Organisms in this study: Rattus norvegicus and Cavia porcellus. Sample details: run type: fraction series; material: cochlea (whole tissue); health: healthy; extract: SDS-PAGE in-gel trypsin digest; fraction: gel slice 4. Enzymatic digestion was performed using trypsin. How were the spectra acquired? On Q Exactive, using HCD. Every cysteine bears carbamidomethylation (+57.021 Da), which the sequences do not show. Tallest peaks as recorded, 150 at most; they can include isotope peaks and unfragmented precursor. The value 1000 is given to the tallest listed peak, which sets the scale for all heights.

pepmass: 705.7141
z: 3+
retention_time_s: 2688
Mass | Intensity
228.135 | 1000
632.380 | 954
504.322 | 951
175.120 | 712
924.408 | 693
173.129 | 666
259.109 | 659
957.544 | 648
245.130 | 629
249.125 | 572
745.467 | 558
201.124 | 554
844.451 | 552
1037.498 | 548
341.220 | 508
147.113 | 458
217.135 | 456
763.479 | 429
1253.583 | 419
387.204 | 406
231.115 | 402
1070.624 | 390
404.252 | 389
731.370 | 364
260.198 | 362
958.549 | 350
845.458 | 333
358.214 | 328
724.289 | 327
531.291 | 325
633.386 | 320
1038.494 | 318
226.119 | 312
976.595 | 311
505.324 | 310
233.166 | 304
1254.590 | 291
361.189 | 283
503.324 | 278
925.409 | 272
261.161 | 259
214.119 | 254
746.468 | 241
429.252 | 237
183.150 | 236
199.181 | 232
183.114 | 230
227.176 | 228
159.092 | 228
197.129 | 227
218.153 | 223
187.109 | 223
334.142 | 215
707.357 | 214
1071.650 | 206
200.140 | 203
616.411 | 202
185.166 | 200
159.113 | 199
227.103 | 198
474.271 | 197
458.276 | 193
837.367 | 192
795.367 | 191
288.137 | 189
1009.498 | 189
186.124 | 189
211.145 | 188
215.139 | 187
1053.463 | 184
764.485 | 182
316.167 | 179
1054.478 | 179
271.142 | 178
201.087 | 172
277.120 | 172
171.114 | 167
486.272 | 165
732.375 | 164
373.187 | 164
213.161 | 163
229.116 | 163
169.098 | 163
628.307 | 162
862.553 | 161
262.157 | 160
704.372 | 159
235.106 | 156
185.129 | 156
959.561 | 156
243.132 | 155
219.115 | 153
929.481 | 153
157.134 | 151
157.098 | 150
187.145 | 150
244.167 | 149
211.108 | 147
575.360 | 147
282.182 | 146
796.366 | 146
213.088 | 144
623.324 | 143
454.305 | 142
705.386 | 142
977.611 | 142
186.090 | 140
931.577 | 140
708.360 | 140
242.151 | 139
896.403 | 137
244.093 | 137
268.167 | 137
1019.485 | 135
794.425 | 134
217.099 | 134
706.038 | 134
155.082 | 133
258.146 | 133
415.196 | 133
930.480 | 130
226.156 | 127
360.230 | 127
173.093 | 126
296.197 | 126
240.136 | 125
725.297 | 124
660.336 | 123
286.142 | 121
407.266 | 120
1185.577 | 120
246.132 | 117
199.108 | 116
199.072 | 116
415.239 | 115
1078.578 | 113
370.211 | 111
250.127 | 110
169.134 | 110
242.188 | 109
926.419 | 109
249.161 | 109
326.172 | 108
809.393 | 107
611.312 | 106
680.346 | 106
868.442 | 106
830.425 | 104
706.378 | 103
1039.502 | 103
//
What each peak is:
y1 +K 147.113
y2 +L 260.198
y3 +F 407.266
y4 +P 504.322
y5 +A 575.360
y6 +G 632.380
y7 +L 745.467
y9 +SV 931.577
b2 +TV 201.124
b6 623.324
b7 +G 680.346
b8 +D 795.367
b9 +E 924.408
b10 +L 1037.498
y2-H2O 242.188
b2-H2O 183.114
b3-H2O 296.197
b10-H2O 1019.485
b12-H2O 1253.583
a2 173.129
a10 1009.498
int(GAP) 226.119
int(LGA) 242.151
int(IGD) 286.142
int(APF) 316.167
int(VLGA) 341.220
int(PFL) 358.214
int(GAPF) 373.187
int(APFL) 429.252
y4 M+1 505.324
y6 M+1 633.386
y7 M+1 746.468
b8 M+1 796.366
b9 M+1 925.409
b9 M+2 926.419
b10 M+1 1038.494
b10 M+2 1039.502
b12-H2O M+1 1254.590
Leading candidate: TVIGDHGDELFSVLGAPFLK
Est. probability: 95%
PTMs: none | Share of listed intensity explained: 33% | Bonds covered: 14 of 19 | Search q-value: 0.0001 | Measured neutral mass: 2114.120 Da | Residues the ladder does not order: T1-V2, I3-H6, S12-V13